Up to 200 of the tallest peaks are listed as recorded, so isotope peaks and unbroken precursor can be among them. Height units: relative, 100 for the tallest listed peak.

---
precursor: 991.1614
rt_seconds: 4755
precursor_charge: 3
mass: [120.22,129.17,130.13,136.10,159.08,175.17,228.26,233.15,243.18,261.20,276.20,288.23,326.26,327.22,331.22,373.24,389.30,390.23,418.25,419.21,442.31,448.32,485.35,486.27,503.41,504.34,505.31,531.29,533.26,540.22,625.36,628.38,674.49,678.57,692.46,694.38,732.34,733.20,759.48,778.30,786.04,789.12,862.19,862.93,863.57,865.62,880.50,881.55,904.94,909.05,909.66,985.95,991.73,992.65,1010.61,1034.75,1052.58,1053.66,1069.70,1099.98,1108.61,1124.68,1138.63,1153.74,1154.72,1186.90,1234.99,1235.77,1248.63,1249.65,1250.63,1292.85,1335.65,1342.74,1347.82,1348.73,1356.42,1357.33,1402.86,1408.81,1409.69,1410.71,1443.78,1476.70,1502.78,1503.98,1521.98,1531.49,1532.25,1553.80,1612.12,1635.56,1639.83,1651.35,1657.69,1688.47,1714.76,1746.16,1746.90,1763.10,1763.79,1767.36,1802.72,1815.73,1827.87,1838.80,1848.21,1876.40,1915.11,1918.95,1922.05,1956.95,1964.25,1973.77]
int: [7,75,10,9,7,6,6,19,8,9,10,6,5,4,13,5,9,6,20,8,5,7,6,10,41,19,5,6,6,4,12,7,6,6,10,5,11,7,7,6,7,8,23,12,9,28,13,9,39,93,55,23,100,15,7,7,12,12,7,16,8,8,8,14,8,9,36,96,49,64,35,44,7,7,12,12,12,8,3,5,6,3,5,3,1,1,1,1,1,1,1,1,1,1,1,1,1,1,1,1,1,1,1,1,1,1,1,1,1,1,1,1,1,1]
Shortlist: no peptide assigned
Observed mass: 2970.462 Da

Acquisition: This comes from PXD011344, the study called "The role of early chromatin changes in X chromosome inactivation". The sample is from Mus musculus. Sample conditions: strain: TX1072 female embryonic stem cell line or derived clone; material: embryonic stem cell nuclear extract; extract: anti-FLAG immunoprecipitation, on-bead digest. The peptides result from digestion with trypsin. Fragment spectra were generated by HCD and measured on Orbitrap Fusion. Fragment m/z values are accurate only to about 0.5.